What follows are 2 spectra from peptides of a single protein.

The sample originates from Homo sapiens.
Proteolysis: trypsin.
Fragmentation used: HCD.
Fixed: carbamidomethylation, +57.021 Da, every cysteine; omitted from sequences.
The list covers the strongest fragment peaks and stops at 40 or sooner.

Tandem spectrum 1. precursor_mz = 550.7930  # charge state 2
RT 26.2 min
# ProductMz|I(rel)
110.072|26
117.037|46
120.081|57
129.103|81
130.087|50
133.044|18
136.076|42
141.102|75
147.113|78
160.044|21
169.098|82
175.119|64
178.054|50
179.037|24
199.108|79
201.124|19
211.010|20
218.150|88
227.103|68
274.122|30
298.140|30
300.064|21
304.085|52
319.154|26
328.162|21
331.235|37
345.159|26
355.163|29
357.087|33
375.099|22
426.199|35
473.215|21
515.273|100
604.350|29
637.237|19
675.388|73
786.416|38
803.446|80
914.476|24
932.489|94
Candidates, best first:
1) APEQACLLAK (0.99)
Peak identities:
y1-18: 129.103
y1-17: 130.087
imm C(cam): 133.044
a2: 141.102
y1: 147.113
b2: 169.098
PE-28 internal: 199.108
y2-17: 201.124
y2: 218.150
PE internal: 227.103
CL internal: 274.122
b3: 298.140
y3: 331.235
ACL internal: 345.159
PEQ internal: 355.163
b4: 426.199
QACL internal: 473.215
y9^2: 515.273
y5: 604.350
y6: 675.388
y7-17: 786.416
y7: 803.446
y8-18: 914.476
y8: 932.489

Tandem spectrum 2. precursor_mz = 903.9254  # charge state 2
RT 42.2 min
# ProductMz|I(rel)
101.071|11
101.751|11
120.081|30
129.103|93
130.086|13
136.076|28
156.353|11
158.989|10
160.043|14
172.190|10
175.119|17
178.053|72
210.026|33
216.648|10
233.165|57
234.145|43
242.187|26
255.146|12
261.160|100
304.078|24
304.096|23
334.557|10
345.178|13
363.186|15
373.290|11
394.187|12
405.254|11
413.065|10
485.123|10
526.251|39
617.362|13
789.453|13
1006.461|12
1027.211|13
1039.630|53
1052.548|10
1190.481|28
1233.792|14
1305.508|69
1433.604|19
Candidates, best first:
1) FLIKN(deam)CNDFQYESK (0.99)
Peak identities:
imm Q: 101.071
imm F: 120.081
y1-18: 129.103
y1-17: 130.086
imm Y: 136.076
a2: 233.165
y2: 234.145
IK internal: 242.187
b2: 261.160
y3-18: 345.178
y3: 363.186
y4: 526.251
b5: 617.362
b8: 1006.461
y9: 1190.481
y10: 1305.508
y11: 1433.604

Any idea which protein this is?
14-3-3 protein eta (YWHAH, Q04917).

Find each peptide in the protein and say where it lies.
FLIKNCNDFQYESK (107-120), APEQACLLAK (189-198).

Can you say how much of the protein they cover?
Sequence coverage is 10% (24 of 246 residues).